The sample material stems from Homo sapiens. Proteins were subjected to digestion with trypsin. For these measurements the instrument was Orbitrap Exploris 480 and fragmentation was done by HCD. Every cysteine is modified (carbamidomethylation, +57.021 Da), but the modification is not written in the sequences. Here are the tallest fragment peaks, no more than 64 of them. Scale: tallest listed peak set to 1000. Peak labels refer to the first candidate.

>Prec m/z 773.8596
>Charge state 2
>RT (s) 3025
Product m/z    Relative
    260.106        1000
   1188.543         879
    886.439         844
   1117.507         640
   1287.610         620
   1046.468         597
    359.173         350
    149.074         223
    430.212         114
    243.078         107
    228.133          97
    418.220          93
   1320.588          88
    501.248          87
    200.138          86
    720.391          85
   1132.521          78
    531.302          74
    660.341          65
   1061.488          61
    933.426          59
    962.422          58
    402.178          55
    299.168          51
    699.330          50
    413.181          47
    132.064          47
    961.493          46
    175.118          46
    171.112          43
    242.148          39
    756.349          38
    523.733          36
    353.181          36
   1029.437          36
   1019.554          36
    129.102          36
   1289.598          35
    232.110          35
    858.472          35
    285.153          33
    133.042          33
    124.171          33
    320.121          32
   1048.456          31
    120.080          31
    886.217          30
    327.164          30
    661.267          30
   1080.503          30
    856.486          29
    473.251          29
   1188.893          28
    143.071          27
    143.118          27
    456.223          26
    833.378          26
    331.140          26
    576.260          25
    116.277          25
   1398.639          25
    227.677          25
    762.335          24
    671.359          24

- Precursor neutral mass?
  Taking the proton mass 1.00728 off the m/z and then multiplying by 2 gives 1545.705 Da.

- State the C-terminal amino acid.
  The residue is arginine (R).

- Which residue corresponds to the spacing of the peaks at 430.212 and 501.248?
  The separation is 71.036, consistent with alanine (A) at residue mass 71.037.

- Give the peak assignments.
  260.106 (b2), 1188.543 (y10), 886.439 (y7), 1117.507 (y9), 1287.610 (y11), 1046.468 (y8), 359.173 (b3), 430.212 (b4), 243.078 (b2-NH3), 228.133 (QV internal), 418.220 (y3), 501.248 (b5), 200.138 (QV-CO internal), 531.302 (y4), 660.341 (y5), 402.178 (VAAC internal), 299.168 (QVA internal), 699.330 (y12-H2O^2), 413.181 (b4-NH3), 175.118 (y1), 171.112 (VA internal), 242.148 (VAA internal), 523.733 (y8^2), 1029.437 (y8-NH3), 232.110 (a2), 133.042 (C(cam) immonium), 473.251 (a5), 143.118 (VA-CO internal), 1398.639 (y12-NH3)

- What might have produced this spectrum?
  * MQVAACPEEIGWR, probability 99%

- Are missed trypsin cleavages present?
  Zero.

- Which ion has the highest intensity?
  Peak m/z 260.106 -> b2: the first 2 residues (MQ), charge 1+.